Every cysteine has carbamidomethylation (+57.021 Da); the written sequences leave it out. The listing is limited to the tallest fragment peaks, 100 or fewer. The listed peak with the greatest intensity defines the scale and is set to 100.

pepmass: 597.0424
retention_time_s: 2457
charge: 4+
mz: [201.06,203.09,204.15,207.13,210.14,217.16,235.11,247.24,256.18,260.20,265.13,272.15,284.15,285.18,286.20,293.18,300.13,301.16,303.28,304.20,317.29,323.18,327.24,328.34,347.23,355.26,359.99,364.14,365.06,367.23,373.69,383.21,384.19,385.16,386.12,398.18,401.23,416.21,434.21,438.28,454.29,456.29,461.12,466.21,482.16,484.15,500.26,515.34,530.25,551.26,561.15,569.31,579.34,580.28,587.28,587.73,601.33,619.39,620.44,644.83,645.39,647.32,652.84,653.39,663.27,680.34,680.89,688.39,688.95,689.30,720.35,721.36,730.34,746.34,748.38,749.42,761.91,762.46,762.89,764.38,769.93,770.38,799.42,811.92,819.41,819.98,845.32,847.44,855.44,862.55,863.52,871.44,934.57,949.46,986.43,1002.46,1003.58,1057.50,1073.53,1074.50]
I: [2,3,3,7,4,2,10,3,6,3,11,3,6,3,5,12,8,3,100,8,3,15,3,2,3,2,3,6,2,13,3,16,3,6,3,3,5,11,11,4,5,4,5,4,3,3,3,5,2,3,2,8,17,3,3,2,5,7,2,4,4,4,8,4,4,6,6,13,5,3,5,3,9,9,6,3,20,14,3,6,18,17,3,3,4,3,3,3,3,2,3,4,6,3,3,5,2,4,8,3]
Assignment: YEAPWTVYAM(ox)NWSVRPDKR - 95%
Modifications: oxidation on M10
Bond coverage: 9 of 18
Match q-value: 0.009
Source protein: DDB1- and CUL4-associated factor 7 (DCAF7, P61962)
Position in protein: 13-31
Identified fragments:
a2	265.13
b2	293.18
y2	303.28
b3	364.14
y4	515.34
y9(2+)	579.34
b5	647.32
y11(2+)	688.39
b6-18	730.34
b6	748.38
b6 M+1	749.42
y12(2+)	769.93
b7	847.44

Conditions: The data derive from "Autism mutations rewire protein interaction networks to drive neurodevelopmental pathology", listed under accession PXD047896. Sample origin: Homo sapiens. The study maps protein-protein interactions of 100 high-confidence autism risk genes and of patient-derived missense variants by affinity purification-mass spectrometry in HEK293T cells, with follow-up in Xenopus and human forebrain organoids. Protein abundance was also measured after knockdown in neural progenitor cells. The sample: method: Orbitrap Fusion Lumos, label-free. The protease used was trypsin. The technique used to fragment the peptides was HCD. MS2 resolution: low (0.5 m/z tolerance).